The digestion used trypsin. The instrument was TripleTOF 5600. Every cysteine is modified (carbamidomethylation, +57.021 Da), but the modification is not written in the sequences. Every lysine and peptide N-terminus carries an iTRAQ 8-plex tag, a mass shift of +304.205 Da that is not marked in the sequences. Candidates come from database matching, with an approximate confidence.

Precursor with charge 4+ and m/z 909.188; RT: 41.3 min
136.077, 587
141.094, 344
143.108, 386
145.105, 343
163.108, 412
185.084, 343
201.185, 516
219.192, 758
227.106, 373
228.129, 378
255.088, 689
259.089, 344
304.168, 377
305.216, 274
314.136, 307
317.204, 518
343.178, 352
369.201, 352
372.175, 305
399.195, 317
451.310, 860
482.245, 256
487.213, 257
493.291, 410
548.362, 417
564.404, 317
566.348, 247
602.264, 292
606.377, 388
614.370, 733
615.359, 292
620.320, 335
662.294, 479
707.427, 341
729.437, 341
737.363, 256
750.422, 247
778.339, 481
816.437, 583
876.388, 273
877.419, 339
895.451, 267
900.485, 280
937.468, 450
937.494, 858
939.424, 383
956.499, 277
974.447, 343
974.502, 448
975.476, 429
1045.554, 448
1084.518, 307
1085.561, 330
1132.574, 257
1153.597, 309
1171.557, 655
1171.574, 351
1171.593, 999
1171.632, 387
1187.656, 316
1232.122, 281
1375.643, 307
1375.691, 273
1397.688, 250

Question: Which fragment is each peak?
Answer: 451.310 = y1 | 614.370 = y2 | 729.437 = y3 | 816.437 = y4 | 974.502 = y6 | 1045.554 = y7 | 1132.574 = y8 | 1375.643 = y11 | 1232.122 = y21 2+ | 493.291 = b2 | 606.377 = b3 | 707.427 = b4 | 937.468 = b6 | 1084.518 = b7 | 1171.574 = b8 | 1397.688 = b10 | 956.499 = y6-H2O | 1171.593 = y9-H2O | 1153.597 = b8-H2O | 314.136 = int(SPE) | 136.077 = imm Y | 305.216 = intact tag

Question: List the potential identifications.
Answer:
1. TSLTDDFSPESSYNVVVLGEGSASASDYK | almost certain

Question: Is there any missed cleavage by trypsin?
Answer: No missed cleavages.

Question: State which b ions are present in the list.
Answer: b2, b3, b4, b6, b7, b8 and b10.